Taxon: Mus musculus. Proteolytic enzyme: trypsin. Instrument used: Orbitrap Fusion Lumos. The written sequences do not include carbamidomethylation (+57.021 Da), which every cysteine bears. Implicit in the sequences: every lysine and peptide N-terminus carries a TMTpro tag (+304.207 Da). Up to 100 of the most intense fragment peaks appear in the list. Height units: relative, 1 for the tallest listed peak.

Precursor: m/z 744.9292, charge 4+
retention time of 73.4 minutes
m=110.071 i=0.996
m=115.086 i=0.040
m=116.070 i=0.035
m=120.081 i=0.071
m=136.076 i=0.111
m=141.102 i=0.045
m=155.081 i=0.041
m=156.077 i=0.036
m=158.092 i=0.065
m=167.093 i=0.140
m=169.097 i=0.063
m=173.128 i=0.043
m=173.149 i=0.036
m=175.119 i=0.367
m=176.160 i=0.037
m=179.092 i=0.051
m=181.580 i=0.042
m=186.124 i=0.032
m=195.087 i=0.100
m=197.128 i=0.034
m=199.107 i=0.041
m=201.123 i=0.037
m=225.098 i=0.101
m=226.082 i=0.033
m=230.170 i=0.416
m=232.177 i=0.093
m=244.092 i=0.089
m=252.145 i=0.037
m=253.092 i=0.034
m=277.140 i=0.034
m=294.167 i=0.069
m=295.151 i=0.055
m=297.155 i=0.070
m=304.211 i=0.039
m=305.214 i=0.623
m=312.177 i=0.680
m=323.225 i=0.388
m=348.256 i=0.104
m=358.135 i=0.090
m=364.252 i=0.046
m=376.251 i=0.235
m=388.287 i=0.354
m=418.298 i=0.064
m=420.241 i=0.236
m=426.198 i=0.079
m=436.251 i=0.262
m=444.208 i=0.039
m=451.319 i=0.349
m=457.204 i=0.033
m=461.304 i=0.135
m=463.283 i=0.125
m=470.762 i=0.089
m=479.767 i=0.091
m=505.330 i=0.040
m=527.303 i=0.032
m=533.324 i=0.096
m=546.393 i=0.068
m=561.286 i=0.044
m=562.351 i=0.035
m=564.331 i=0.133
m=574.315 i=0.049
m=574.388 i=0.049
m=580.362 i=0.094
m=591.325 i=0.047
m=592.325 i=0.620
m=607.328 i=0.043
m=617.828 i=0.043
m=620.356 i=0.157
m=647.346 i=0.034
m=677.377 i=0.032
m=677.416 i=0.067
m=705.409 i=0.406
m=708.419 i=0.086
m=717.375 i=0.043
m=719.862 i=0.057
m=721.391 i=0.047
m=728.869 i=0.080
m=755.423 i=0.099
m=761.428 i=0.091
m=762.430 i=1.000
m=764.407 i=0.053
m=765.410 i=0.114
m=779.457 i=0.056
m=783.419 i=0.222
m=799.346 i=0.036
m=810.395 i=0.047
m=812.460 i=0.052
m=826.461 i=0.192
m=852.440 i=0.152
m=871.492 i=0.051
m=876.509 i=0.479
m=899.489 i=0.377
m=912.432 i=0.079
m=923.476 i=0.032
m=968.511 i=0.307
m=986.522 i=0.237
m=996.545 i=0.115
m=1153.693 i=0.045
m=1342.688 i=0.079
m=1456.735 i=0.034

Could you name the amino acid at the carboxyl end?
K = lysine.

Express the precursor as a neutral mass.
By the relation M = (m/z − 1.00728) × 4, M is 2975.688 Da.

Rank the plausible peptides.
ASELGHSLNENVLKPAQEK (firm, 99%)

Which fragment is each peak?
762.430 b(5)
110.071 immonium H
305.214 tag ion
592.325 b(3)
876.509 y(5)
705.409 b(4)
899.489 b(6)
451.319 y(1)
968.511 b(7)-H2O
986.522 b(7)
376.251 b(1)
167.093 internal GH-CO
564.331 a(3)
463.283 b(2)
348.256 a(1)
225.098 internal HS
195.087 internal GH
580.362 y(2)
358.135 internal NEN
244.092 internal NE
708.419 y(3)
728.869 b(11) 2+
1342.688 b(10)
426.198 internal PAQE
297.155 internal PAQ
546.393 internal LK
677.416 a(4)
169.097 internal PA
719.862 b(11)-H2O 2+
779.457 y(4)
871.492 a(6)
574.315 b(3)-H2O
141.102 internal PA-CO
173.128 internal SL-CO
607.328 b(9) 2+
444.208 internal SLNE
201.123 internal SL
562.351 y(2)-H2O
1456.735 b(11)
457.204 internal NENV
226.082 internal NE-H2O

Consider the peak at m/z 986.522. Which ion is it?
The peak at m/z 986.522 belongs to b(7), i.e. the first 7 residues (ASELGHS), charge 1+.

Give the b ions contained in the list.
b1, b2, b3, b4, b5, b6, b7, b9, b10 and b11.

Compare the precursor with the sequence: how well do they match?
+0.5 ppm, based on a calculated m/z of 744.9288.

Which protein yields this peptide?
ADP-ribosylation factor GTPase-activating protein 1 (Arfgap1, Q9EPJ9), residues 240 to 258.